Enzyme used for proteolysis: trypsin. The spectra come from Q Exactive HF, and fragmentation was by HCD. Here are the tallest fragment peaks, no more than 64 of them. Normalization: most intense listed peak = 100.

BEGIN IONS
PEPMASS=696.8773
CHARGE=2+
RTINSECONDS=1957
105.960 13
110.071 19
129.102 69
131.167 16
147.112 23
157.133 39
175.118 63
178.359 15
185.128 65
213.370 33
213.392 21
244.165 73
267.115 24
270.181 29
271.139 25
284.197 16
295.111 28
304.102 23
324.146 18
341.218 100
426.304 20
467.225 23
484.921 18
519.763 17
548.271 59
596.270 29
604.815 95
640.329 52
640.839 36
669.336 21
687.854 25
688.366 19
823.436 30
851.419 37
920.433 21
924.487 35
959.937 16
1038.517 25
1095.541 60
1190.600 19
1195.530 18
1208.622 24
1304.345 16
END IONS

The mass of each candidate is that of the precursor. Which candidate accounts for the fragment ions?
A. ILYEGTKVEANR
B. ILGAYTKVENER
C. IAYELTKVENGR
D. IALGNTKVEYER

D, which is IALGNTKVEYER. Matches (b and y ions) = 2 for A, 5 for B, 5 for C and 13 for D.

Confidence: 99%
Annotated peaks:
157.133 a2
175.118 y1
185.128 b2
467.225 y3
519.763 y8++
548.271 y9++
596.270 y4
604.815 y10++
640.329 y11++
688.366 precursor-NH3++
823.436 y6
924.487 y7
1038.517 y8
1095.541 y9
1190.600 y10-H2O
1208.622 y10